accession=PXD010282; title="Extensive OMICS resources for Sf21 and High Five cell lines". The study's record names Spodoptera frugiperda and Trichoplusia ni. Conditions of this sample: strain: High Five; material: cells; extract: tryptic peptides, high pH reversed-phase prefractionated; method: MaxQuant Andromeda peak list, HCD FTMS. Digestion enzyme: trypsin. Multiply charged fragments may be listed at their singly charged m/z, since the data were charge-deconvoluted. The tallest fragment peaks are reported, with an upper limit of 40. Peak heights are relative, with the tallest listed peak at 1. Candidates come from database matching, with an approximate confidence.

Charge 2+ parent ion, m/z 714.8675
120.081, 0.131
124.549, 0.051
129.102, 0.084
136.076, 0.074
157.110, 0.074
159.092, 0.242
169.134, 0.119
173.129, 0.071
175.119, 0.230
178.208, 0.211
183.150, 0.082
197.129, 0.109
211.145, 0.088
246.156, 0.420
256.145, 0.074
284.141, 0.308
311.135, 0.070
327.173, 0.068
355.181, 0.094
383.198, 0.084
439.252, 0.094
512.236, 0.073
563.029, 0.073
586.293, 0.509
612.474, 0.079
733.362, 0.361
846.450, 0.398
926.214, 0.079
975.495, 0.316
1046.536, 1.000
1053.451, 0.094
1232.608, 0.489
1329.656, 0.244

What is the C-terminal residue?
The residue is arginine (R).

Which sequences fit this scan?
VPWAELFPGADAR - confident

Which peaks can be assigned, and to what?
m/z 175.119: y1
m/z 246.156: y2
m/z 586.293: y6
m/z 733.362: y7
m/z 846.450: y8
m/z 975.495: y9
m/z 1046.536: y10
m/z 1232.608: y11
m/z 1329.656: y12
m/z 197.129: b2
m/z 157.110: y1-H2O
m/z 169.134: a2
m/z 256.145: int(PW-CO)
m/z 284.141: int(PW)
m/z 120.081: F immonium
m/z 159.092: W immonium

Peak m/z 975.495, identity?
The annotation at m/z 975.495 is y9, which stands for the last 9 residues (ELFPGADAR), charge 1+.

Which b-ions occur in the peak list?
b2.

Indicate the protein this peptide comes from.
Mitogen-activated protein kinase (LOC113491757, A0A7E5V8W5, Trichoplusia ni), residues 276 to 288.

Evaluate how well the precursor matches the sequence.
Against the calculated m/z of 714.8672, the error is +0.5 ppm.